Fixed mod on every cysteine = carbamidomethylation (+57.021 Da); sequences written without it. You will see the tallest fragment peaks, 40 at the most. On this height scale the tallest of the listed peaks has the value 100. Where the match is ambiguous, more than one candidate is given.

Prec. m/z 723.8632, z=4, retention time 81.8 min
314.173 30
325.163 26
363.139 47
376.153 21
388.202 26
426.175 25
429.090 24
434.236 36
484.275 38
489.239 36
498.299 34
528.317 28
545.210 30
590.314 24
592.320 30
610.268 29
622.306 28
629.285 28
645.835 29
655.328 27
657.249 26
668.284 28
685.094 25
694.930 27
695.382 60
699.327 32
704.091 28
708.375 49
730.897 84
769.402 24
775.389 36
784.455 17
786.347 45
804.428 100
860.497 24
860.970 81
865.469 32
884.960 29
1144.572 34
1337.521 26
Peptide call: SYFM(ox)QIEQEIFAVLTDTFHKPGFK, probability 0.90
Modifications: oxidation on M4
Theoretical neutral mass: 2891.4204 Da
Mass error: +1.1 ppm
Backbone bonds with an ion: 7 of 23
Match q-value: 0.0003
Organism: Arabidopsis thaliana
Precursor neutral mass: 2891.424 Da
Residues whose order the peaks leave open: S1-M4, Q5-I6, E7-E9, L14-K24
Explained peaks: b4 at 545.210, y11²⁺ at 645.835, y12²⁺ at 695.382, y13²⁺ at 730.897, b6 at 786.347, y14²⁺ at 804.428, y15²⁺ at 860.970

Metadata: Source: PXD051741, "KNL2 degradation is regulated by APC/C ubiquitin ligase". Sample: Arabidopsis thaliana. Sample conditions: extract: IgG bead affinity purification, in-gel tryptic digest. Proteolytic enzyme: trypsin. Spectra were acquired on maXis.